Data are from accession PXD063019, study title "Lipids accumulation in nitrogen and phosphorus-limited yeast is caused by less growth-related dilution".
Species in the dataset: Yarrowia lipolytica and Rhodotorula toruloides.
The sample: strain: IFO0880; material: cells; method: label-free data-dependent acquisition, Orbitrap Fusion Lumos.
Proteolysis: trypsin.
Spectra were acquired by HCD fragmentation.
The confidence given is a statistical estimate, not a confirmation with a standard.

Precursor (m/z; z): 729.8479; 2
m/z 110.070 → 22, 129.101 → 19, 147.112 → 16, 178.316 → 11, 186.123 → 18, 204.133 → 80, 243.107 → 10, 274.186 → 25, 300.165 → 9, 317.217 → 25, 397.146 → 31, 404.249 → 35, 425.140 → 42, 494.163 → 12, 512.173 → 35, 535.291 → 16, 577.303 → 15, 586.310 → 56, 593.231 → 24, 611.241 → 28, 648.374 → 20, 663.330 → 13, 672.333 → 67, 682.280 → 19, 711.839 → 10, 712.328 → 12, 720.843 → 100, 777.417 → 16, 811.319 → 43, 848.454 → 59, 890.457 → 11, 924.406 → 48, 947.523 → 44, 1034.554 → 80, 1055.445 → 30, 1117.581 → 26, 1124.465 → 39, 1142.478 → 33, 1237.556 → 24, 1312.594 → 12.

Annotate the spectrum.
110.070 -> imm(H); 129.101 -> y1-H2O; 147.112 -> y1; 186.123 -> y2-H2O; 204.133 -> y2; 317.217 -> y3; 397.146 -> a4; 404.249 -> y4; 425.140 -> b4; 494.163 -> b5-H2O; 512.173 -> b5; 535.291 -> y5; 577.303 -> y11-H2O(2+); 586.310 -> y11(2+); 593.231 -> b6-H2O; 611.241 -> b6; 648.374 -> y6; 663.330 -> y13-H2O(2+); 672.333 -> y13(2+); 682.280 -> b7; 720.843 -> parent-H2O(2+); 777.417 -> y7; 811.319 -> b8; 848.454 -> y8; 924.406 -> b9; 947.523 -> y9; 1034.554 -> y10; 1055.445 -> b10; 1124.465 -> b11-H2O; 1142.478 -> b11; 1237.556 -> b12-H2O; 1312.594 -> b13

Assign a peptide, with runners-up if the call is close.
DGDHSVAELMSIGK
Estimated confidence: 0.99

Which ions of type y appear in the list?
y1, y2, y3, y4, y5, y6, y7, y8, y9, y10, y11 and y13.

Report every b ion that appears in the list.
b4, b5, b6, b7, b8, b9, b10, b11 and b13.

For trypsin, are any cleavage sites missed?
Missed sites: 0.

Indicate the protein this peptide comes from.
urease (FGENESH: predicted gene_15.132, A0A0K3CR89, Rhodotorula toruloides), residues 52 to 65; the same sequence is also encoded elsewhere (other genes: 2).